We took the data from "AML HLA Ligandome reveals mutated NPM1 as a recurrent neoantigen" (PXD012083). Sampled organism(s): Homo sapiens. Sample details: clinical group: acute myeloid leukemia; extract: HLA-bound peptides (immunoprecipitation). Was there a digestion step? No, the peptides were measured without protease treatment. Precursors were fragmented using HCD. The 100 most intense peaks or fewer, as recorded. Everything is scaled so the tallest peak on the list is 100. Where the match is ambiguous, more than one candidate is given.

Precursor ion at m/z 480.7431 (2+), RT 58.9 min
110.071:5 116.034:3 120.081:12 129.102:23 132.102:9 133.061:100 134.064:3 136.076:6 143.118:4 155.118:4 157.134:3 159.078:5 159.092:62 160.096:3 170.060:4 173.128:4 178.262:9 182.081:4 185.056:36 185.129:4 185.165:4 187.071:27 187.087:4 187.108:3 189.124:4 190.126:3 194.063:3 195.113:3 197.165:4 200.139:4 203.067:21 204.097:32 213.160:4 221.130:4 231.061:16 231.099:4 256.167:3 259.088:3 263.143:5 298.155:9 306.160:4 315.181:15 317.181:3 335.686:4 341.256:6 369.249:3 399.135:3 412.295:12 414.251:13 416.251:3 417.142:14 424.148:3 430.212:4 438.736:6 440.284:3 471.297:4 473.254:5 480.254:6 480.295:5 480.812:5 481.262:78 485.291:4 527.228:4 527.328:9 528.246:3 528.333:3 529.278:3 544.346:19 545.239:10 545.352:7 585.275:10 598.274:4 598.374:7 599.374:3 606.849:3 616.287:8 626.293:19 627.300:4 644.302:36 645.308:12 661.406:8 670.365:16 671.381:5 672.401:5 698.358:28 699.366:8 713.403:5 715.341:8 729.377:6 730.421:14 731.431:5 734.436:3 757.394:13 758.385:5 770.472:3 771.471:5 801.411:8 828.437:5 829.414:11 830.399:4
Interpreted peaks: 133.061 y1 +N, 204.097 y2 +A, 317.181 y3 +I, 416.251 y4 +V, 544.346 y5 +K, 730.421 y6 +W, 231.061 b2 +DD, 417.142 b3 +W, 545.239 b4 +K, 644.302 b5 +V, 757.394 b6 +I, 828.437 b7 +A, 116.034 y1-NH3, 187.071 y2-NH3, 527.328 y5-NH3, 713.403 y6-NH3, 399.135 b3-H2O, 527.228 b4-H2O, 626.293 b5-H2O, 203.067 a2, 157.134 int IA-CO, 185.129 int IA, 185.165 int VI-CO, 213.160 int VI, 315.181 int WK, 341.256 int KVI, 412.295 int KVIA, 414.251 int WKV, 430.212 int DWK, 529.278 int DWKV, 159.092 W immonium, 134.064 y1 isotope, 160.096 W immonium isotope, 528.333 y5-NH3 isotope, 545.352 y5 isotope, 627.300 b5-H2O isotope, 645.308 b5 isotope, 731.431 y6 isotope
Assignment: DDWKVIAN
Estimated confidence: 0.99
Elemental formula: C43H65N11O14 | Calculated mass: 959.4712 Da | Precursor mass error: +0.4 ppm | Matched intensity: 53% | Source protein: Transcriptional activator Myb (MYB, P10242) | Protein's organism: Homo sapiens | Precursor neutral mass: 959.472 Da | Order not shown by the fragments: none